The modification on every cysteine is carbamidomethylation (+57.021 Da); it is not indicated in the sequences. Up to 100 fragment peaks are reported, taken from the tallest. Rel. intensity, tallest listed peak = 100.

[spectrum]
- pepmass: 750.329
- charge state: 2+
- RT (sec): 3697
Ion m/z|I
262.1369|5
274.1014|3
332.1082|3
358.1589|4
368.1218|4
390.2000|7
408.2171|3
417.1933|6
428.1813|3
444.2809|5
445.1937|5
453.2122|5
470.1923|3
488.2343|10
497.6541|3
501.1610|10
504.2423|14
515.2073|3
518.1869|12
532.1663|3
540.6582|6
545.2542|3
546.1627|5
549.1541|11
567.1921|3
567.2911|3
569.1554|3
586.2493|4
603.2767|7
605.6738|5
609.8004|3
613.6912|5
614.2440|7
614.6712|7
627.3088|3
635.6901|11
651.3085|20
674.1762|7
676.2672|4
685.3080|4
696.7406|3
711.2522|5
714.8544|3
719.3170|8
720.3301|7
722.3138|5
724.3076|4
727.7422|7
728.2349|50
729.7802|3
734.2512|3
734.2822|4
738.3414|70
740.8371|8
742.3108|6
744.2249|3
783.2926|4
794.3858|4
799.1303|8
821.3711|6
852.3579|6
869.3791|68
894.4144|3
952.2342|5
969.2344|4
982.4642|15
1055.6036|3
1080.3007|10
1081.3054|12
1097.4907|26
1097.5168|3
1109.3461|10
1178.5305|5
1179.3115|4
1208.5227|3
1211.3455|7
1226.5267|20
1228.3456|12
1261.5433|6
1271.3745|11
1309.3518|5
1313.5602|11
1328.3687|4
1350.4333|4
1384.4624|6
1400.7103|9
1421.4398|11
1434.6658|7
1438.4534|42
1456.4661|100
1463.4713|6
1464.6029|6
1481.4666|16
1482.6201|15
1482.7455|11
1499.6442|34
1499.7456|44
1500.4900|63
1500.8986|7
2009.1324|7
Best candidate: WSEDIMSFNQDK - 99%
Modifications: none | Calculated mass: 1498.6398 Da | Bond coverage: 10 of 11 | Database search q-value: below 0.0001 | Observed mass: 1498.643 Da | Order not fixed by the main ion series: D11-K12
What each peak is: 262.1369 (y2), 332.1082 (internal SED), 358.1589 (internal EDI), 390.2000 (y3), 445.1937 (internal SEDI), 504.2423 (y4), 518.1869 (b4), 651.3085 (y5), 720.3301 (y6-H2O), 738.3414 (y6), 852.3579 (y7-NH3), 869.3791 (y7), 982.4642 (y8), 1097.4907 (y9), 1208.5227 (y10-H2O), 1226.5267 (y10), 1313.5602 (y11), 1499.6442 (precursor)

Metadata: The digestion used trypsin. Instrument = timsTOF Pro.